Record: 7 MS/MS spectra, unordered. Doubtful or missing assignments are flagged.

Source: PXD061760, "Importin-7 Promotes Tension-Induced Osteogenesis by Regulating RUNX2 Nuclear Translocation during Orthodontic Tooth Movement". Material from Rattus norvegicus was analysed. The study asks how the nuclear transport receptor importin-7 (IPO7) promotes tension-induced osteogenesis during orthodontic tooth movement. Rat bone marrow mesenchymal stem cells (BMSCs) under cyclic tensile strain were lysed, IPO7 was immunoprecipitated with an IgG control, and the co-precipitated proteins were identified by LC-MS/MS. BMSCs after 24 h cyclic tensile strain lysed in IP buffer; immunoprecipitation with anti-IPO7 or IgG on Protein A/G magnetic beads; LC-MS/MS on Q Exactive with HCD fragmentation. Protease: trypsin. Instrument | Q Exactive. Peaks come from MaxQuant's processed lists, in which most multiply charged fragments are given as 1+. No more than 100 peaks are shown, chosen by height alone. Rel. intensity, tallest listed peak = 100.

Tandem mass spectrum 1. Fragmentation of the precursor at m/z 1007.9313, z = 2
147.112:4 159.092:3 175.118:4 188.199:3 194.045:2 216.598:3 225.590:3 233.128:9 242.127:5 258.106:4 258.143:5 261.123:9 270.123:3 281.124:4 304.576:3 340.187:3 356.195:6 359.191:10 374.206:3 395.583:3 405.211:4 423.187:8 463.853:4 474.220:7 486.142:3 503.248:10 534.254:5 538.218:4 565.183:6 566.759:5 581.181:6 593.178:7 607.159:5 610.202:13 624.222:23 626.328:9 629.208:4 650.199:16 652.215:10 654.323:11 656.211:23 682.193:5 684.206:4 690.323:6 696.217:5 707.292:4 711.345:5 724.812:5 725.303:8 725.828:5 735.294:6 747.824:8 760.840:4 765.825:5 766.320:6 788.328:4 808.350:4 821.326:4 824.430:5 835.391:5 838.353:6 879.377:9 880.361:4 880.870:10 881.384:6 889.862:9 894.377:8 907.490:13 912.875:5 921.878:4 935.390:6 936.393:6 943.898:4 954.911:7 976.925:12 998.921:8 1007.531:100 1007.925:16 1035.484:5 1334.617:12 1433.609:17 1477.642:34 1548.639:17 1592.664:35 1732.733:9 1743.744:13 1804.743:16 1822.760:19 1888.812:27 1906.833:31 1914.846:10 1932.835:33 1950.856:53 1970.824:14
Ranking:
- YPIEHGIITNWDDM(ox)EK, carrying a calcium ion in place of two protons (+37.947 Da) at an undetermined site: 30%
Measured neutral mass: 2013.848 Da
Fragment assignments: y1 at 147.112; y3 at 423.187; y4 at 538.218; y13++ at 821.326; b2 at 261.123; b3 at 374.206; b4 at 503.248; b12 at 1477.642; b13 at 1592.664; y2-H2O at 258.143; y3-CH4SO at 359.191; y4-CH4SO at 474.220; b3-H2O at 356.195; b11-NH3++ at 654.323; b13-NH3++ at 788.328; b15-CH4SO at 1804.743; a2 at 233.128; prec-H2O++ at 998.921; prec++ at 1007.925; immonium W at 159.092

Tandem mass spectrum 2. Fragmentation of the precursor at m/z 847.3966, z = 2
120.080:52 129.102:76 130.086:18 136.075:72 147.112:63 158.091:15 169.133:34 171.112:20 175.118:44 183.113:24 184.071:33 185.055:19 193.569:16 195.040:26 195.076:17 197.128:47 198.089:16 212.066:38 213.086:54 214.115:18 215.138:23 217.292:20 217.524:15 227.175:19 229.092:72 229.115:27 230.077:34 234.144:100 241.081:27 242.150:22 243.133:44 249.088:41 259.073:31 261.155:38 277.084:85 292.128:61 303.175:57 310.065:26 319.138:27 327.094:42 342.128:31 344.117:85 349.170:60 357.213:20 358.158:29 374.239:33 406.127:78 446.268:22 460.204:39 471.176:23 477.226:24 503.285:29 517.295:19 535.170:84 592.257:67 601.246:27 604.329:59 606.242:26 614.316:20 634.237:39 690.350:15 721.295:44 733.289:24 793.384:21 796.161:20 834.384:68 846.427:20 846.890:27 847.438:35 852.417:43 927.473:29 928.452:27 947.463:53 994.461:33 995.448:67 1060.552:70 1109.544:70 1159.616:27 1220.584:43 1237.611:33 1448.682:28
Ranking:
- M(ox)EEEVLLLEDQN(deam)SK: 99%
Calculated mass: 1692.7764 Da; Mass error: +1.3 ppm; Organism: Rattus norvegicus; Measured neutral mass: 1692.779 Da
Fragment assignments: y1 at 147.112; y2 at 234.144; y3 at 349.170; y4 at 477.226; y5 at 592.257; y6 at 721.295; y7 at 834.384; y8 at 947.463; y9 at 1060.552; y10 at 1159.616; b2 at 277.084; b3 at 406.127; b4 at 535.170; b5 at 634.237; y1-H2O at 129.102; y1-NH3 at 130.086; y4-NH3 at 460.204; b2-CH4SO at 213.086; b2-H2O at 259.073; b3-CH4SO at 342.128; a2 at 249.088; a5 at 606.242; internal EEV at 358.158

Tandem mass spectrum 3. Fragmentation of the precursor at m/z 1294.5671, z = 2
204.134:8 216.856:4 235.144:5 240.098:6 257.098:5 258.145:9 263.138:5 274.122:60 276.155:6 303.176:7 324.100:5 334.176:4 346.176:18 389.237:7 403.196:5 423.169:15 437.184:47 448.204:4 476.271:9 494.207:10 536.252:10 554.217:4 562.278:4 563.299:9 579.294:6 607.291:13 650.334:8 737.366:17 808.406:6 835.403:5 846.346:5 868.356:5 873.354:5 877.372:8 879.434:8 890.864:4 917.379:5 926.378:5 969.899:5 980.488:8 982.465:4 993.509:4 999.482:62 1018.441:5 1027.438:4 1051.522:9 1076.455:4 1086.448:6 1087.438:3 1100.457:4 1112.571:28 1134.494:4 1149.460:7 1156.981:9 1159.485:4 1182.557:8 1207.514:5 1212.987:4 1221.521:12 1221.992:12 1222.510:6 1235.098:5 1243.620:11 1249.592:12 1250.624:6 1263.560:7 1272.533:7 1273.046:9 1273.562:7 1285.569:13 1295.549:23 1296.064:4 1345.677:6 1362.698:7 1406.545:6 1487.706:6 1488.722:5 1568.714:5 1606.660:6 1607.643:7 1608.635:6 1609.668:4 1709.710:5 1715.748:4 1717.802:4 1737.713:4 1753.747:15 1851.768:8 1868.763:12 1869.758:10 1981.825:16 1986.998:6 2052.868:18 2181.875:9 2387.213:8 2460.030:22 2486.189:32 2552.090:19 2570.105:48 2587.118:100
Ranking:
- LC(cam)YVALDFEQEMATAASSSSLEK plus a potassium ion in place of a proton (+37.956 Da), site not determined: 90%
Measured neutral mass: 2587.120 Da
Fragment assignments: y2 at 276.155; y3 at 389.237; y4 at 476.271; y5 at 563.299; y6 at 650.334; y7 at 737.366; y8 at 808.406; y9 at 879.434; y10 at 980.488; y11 at 1051.522; y12 at 1182.557; y15 at 1606.660; y16 at 1753.747; y16++ at 877.372; y17 at 1868.763; y18 at 1981.825; y19 at 2052.868; b2 at 274.122; b3 at 437.184; b4 at 536.252; b5 at 607.291; b7 at 835.403; b8 at 982.465; b11 at 1406.545; b14 at 1709.710; b16 at 1851.768; y2-H2O at 258.145; y16-H2O++ at 868.356; y17-NH3++ at 926.378; y19-NH3++ at 1018.441; b20-H2O at 2181.875; a5 at 579.294; prec-H2O++ at 1285.569; internal YVA at 334.176; internal C(cam)YV at 423.169; internal C(cam)YVA at 494.207; y17 13C at 1869.758

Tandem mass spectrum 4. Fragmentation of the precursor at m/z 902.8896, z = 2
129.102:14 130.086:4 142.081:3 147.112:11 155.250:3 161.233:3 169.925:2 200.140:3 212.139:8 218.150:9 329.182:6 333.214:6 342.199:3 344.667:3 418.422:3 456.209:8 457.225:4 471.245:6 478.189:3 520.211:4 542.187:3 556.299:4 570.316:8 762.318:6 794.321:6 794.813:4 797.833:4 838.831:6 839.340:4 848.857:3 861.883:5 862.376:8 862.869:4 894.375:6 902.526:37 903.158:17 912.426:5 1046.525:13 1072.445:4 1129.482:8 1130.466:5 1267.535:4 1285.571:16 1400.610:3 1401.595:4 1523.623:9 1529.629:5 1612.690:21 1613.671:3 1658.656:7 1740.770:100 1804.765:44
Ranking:
- KM(ox)EDGVGC(cam)LETAEEAK and a sodium ion in place of a proton (+21.982 Da), position not fixed by the fragments: 90%
Organism: Rattus norvegicus; Measured neutral mass: 1803.765 Da
Fragment assignments: y1 at 147.112; y2 at 218.150; y8 at 912.426; y9 at 1072.445; y10 at 1129.482; y12 at 1285.571; y13 at 1400.610; y14 at 1529.629; y15++ at 838.831; b4 at 520.211; b14++ at 794.321; b15 at 1658.656; y1-H2O at 129.102; y1-NH3 at 130.086; y2-H2O at 200.140; y3-H2O at 329.182; y12-H2O at 1267.535; b2-CH4SO at 212.139; b4-CH4SO at 456.209; b14-CH4SO at 1523.623; prec-NH3++ at 894.375; prec at 1804.765; y15++ 13C at 839.340

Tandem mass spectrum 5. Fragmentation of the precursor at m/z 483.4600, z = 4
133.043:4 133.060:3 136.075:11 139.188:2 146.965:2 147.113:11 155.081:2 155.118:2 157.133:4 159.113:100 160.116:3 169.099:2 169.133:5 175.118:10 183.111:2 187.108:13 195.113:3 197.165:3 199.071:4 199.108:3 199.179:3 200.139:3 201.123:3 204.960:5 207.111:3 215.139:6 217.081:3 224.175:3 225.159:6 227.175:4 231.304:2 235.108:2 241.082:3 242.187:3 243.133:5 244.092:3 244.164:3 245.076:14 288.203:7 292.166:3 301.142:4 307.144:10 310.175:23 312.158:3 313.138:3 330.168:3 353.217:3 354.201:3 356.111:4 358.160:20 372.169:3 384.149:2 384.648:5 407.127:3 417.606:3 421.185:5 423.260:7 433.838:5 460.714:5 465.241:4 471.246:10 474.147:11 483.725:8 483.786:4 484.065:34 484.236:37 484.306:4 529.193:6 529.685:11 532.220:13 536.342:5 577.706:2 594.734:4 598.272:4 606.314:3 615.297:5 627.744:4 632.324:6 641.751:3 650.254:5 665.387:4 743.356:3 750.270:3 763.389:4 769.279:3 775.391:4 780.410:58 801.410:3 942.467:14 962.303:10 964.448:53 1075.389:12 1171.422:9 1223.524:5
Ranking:
- KLEEDQIIMEDQNC(cam)K with a calcium ion in place of two protons (+37.947 Da) (unlocalised): 90%
Organism: Rattus norvegicus; Measured neutral mass: 1929.811 Da
Fragment assignments: y1 at 147.113; y2 at 307.144; y3 at 421.185; y7 at 962.303; y8 at 1075.389; y9++ at 594.734; b2 at 242.187; b5 at 615.297; b6 at 743.356; y4-NH3 at 532.220; y6-H2O++ at 407.127; y8-H2O++ at 529.193; y8-NH3++ at 529.685; y10-NH3++ at 650.254; b2-H2O at 224.175; b2-NH3 at 225.159; b3-H2O at 353.217; b3-NH3 at 354.201; b5-NH3 at 598.272; immonium C(cam) at 133.043

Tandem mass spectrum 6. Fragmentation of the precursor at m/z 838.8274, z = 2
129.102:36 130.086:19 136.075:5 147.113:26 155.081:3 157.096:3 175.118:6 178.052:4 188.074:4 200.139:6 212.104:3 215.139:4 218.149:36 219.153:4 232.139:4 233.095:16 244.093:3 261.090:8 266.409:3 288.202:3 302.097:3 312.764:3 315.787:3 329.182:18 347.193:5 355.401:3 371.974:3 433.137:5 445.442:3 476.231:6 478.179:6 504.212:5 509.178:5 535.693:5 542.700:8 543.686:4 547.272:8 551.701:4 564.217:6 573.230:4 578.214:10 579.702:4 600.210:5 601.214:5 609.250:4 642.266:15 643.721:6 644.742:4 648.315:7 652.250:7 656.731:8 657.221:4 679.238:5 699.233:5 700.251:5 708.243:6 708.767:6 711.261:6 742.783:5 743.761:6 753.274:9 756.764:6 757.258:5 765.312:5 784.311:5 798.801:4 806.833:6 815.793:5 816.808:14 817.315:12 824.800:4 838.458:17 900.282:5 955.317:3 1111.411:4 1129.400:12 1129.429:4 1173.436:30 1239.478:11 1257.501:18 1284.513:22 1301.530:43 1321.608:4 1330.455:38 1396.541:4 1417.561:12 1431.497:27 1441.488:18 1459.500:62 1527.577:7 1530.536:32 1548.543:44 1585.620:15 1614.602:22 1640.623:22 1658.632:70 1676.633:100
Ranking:
- MEDGVGC(cam)LETAEEAK, carrying a calcium ion in place of two protons (+37.947 Da) at an undetermined site: 90%
Organism: Rattus norvegicus; Measured neutral mass: 1675.640 Da
Fragment assignments: y1 at 147.113; y2 at 218.149; y3 at 347.193; y4 at 476.231; y5 at 547.272; y6 at 648.315; y10++ at 573.230; y12 at 1301.530; b2 at 261.090; b4 at 433.137; b12 at 1330.455; b13 at 1459.500; b14 at 1530.536; y1-H2O at 129.102; y1-NH3 at 130.086; y2-H2O at 200.139; y3-H2O at 329.182; y10-H2O++ at 564.217; y12-NH3 at 1284.513; y12-H2O++ at 642.266; y14-H2O at 1527.577; b13-H2O at 1441.488; a2 at 233.095; a13 at 1431.497; prec at 1676.633; internal EDG at 302.097; y2 13C at 219.153

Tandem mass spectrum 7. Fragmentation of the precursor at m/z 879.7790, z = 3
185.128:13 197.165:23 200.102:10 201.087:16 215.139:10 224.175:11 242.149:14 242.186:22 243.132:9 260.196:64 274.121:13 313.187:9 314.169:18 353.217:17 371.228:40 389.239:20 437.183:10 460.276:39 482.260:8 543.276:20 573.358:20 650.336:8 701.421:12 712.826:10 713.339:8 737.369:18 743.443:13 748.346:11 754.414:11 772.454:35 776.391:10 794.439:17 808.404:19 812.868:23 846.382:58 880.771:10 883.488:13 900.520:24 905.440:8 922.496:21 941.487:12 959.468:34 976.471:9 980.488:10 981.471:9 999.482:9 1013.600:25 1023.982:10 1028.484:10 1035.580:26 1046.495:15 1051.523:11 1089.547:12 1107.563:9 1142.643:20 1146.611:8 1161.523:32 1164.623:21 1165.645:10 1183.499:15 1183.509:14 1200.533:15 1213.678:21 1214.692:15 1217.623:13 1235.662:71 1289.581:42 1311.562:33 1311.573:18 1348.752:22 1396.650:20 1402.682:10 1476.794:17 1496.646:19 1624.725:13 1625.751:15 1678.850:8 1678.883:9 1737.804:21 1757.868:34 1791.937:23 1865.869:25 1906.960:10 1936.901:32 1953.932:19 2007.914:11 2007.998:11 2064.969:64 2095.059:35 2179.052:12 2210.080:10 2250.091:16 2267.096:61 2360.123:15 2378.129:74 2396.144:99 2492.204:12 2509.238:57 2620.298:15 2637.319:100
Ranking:
- KLEGDSTDLSDQIAELQAQIAELK and a sodium ion in place of a proton (+21.982 Da), position not fixed by the fragments: 90%
Organism: Rattus norvegicus; Measured neutral mass: 2636.315 Da
Fragment assignments: y2 at 260.196; y3 at 389.239; y4 at 460.276; y5 at 573.358; y6 at 701.421; y7 at 772.454; y8 at 900.520; y9 at 1013.600; y10 at 1164.623; y11 at 1235.662; y12 at 1348.752; y13 at 1476.794; y15 at 1678.850; y16 at 1791.937; y17 at 1906.960; y18 at 2007.998; y19 at 2095.059; y20 at 2210.080; y21 at 2267.096; y22 at 2396.144; y23 at 2509.238; b2 at 242.186; b3 at 371.228; b5 at 543.276; b8 at 846.382; b9 at 959.468; b10 at 1046.495; b11 at 1161.523; b12 at 1289.581; b13 at 1402.682; b15 at 1624.725; b15++ at 812.868; b16 at 1737.804; b17 at 1865.869; b18 at 1936.901; b19 at 2064.969; b22 at 2378.129; y8-NH3 at 883.488; y10-H2O at 1146.611; y21-NH3 at 2250.091; y23-NH3 at 2492.204; b2-H2O at 224.175; b3-H2O at 353.217; b7-H2O at 713.339; b10-H2O at 1028.484; b19-H2O++ at 1023.982; b22-H2O at 2360.123; prec at 2637.319; internal IA at 185.128; internal QA at 200.102; internal AE at 201.087; internal LE-CO at 215.139; internal QI at 242.149; internal LE at 243.132; internal QIA at 313.187; internal IAE at 314.169